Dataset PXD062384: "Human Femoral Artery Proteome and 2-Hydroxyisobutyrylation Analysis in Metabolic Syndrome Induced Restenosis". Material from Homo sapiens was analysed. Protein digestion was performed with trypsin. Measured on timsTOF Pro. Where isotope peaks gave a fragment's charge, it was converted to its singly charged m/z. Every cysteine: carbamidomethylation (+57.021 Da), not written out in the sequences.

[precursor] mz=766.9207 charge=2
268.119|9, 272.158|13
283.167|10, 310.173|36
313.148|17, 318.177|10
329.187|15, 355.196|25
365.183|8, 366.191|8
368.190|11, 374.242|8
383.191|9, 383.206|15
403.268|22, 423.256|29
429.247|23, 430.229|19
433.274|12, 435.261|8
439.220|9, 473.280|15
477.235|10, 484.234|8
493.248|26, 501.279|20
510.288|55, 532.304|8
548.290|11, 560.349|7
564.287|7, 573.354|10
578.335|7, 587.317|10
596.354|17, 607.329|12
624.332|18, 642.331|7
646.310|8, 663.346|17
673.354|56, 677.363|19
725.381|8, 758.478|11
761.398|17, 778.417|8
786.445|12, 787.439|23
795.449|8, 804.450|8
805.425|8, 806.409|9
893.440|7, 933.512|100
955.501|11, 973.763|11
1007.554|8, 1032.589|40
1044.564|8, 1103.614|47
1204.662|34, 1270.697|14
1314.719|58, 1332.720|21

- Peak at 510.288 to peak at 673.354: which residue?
  The gap amounts to 163.066; the matching residue is tyrosine (Y) at residue mass 163.063.

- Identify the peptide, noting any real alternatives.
  TVQTAVFLYSLYK
P(correct): 0.99

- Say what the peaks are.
  y2 = 310.173; b3 = 329.187; y3 = 423.256; b4 = 430.229; b5-NH3 = 484.234; y4 = 510.288; y5 = 673.354; y6 = 786.445; y7 = 933.512; y8 = 1032.589; y9 = 1103.614; y10 = 1204.662; y11-H2O = 1314.719; y11 = 1332.720

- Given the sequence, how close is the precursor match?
  The calculated m/z is 766.9216, so the error is -1.2 ppm.

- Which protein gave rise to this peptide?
  Chromodomain-helicase-DNA-binding protein 4 (CHD4, Q14839), residues 758 to 770.

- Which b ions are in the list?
  b3 and b4.